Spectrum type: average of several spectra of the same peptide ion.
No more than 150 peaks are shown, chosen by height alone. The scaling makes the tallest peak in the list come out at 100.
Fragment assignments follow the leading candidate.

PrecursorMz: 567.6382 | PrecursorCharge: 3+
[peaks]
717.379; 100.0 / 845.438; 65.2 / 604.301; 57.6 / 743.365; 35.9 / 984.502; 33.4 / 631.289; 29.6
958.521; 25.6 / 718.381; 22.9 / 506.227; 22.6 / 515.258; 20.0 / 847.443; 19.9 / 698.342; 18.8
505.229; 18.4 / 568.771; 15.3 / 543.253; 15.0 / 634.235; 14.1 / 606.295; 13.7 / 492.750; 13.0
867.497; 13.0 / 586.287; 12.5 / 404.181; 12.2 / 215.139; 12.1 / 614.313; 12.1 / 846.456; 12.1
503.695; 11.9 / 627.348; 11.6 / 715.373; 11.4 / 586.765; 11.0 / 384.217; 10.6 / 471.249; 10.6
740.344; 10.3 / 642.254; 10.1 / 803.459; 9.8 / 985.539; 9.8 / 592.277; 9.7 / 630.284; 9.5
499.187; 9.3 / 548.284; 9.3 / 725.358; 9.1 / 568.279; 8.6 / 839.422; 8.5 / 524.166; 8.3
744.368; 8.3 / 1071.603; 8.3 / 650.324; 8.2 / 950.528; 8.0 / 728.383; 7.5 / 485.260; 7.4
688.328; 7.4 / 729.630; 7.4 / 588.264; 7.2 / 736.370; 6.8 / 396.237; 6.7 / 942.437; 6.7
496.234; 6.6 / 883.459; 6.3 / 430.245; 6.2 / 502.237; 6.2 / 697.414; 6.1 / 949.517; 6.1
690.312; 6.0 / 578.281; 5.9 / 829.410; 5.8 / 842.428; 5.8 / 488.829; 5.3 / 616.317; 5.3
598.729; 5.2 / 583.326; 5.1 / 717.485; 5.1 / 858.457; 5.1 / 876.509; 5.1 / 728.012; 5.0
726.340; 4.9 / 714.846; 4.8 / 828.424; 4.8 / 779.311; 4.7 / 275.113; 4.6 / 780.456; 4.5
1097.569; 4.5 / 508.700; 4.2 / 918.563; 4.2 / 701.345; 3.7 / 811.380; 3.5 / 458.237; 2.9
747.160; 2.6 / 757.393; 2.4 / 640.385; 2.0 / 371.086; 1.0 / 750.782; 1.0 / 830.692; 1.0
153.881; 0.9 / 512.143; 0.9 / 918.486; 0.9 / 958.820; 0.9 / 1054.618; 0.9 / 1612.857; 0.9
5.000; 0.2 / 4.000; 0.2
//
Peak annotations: y3 = 404.181; y4 = 505.229; y5 = 604.301; y6 = 717.379; y7 = 845.438; y8 = 958.521; y9 = 1071.603; b4 = 458.237; b5 = 515.258; b6 = 630.284; b7 = 743.365; b9 = 984.502; y5-H2O = 586.287; y8-NH3^2 = 471.249; b7-H2O = 725.358; b7-NH3 = 726.340; b8-NH3 = 839.422; a4 = 430.245; a7 = 715.373; int VNIG = 384.217; y6 M+1 = 718.381; b7 M+1 = 744.368
Top candidate: MVNIGDLLQLVTNDR
Certainty: 0.99
Modified residues: none | Elemental formula: C72H125N21O24S | Backbone bonds with an ion: 9 of 14 | Residues whose order the peaks leave open: M1-I4, N13-R15

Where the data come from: The biological source of the sample is Zea mays. The fragmentation method was CID.